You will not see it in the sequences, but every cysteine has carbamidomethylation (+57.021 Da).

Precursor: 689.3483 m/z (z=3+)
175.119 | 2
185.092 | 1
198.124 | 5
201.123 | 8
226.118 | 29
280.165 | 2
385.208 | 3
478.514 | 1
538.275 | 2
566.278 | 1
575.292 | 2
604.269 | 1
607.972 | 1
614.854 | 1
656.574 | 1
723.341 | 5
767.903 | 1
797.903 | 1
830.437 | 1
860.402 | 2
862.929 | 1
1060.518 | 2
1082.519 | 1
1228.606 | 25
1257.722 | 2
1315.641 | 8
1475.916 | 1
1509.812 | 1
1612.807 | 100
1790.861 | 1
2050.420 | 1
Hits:
1. DLPQPSLSPASLHSQGFER, near certain
Modified residues: none; Elemental formula: C90H140N26O30; Monoisotopic mass: 2065.0229 Da; Error: +0.1 ppm; Matched intensity: 87%; Protein's organism: Mus musculus; Measured neutral mass: 2065.023 Da; Residues the ladder does not order: D1-Q4, P5-L7, S11-L12, S14-G16, F17-E18
Fragment assignments: 175.119 is y1; 226.118 is y3²⁺; 723.341 is y6; 860.402 is y7; 1060.518 is y9; 566.278 is y10²⁺; 1228.606 is y11; 1315.641 is y12; 1612.807 is y15; 797.903 is y15-H2O²⁺; 201.123 is a2; 185.092 is internal PS; 385.208 is internal PSLS

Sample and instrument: The sample originates from Mus musculus. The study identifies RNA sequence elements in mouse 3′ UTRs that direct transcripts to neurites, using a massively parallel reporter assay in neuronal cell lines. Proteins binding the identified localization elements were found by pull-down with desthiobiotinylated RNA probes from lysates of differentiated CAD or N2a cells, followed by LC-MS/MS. Conditions of this sample: material: RNA pull-down eluate from differentiated neuronal cell lysate; extract: desthiobiotinylated RNA affinity purification. Enzymatic digestion was performed using trypsin. These spectra were measured on Q Exactive HF. Fragment m/z values are singly charged equivalents where a charge could be assigned, and as recorded otherwise.